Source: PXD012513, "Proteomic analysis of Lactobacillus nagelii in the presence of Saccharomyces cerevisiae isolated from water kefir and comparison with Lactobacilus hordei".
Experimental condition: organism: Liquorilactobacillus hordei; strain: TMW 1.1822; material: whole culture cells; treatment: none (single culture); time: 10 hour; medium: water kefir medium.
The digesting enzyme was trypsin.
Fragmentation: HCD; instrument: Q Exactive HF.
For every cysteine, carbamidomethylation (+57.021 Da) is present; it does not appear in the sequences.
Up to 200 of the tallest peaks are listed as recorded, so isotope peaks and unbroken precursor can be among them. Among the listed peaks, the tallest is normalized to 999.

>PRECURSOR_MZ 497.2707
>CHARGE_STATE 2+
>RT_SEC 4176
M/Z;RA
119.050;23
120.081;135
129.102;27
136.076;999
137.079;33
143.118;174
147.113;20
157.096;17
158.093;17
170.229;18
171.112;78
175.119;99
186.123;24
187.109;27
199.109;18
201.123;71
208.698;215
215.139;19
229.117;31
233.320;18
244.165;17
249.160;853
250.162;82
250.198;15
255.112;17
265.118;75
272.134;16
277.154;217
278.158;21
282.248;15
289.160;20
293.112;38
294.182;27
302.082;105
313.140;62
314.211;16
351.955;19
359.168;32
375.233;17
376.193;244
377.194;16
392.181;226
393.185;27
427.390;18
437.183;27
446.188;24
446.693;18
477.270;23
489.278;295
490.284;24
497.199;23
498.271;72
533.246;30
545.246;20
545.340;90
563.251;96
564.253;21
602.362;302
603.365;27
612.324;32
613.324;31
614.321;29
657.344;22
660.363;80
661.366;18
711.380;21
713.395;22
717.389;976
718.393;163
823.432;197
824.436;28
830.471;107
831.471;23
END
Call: YLDLISNR, 99%
Modifications: none; Elemental formula: C44H72N12O14; Monoisotopic mass: 992.5291 Da; Matched intensity: 69%; Observed mass: 992.527 Da; Order not shown by the fragments: none
Ion assignments: y1 = 175.12, y2 = 289.16, y3 = 376.19, y4 = 489.28, y5 = 602.36, y6 = 717.39, y7 = 830.47, b2 = 277.15, b3 = 392.18, y1-NH3 = 158.09, y2-NH3 = 272.13, y3-NH3 = 359.17, a2 = 249.16, internal-IS = 201.12, internal-LD = 229.12, Imm-Y = 136.08, Imm-Y isotope = 137.08, a2 isotope = 250.16, b2 isotope = 278.16, y3 isotope = 377.19, b3 isotope = 393.19, y4 isotope = 490.28, y5 isotope = 603.37, y6 isotope = 718.39, y7 isotope = 831.47
Likely interfering peptide: AVYDGLLSR [z=2] - b2 = 171.11, y3 = 375.23, y5 = 545.34, y6 = 660.36, y7 = 823.43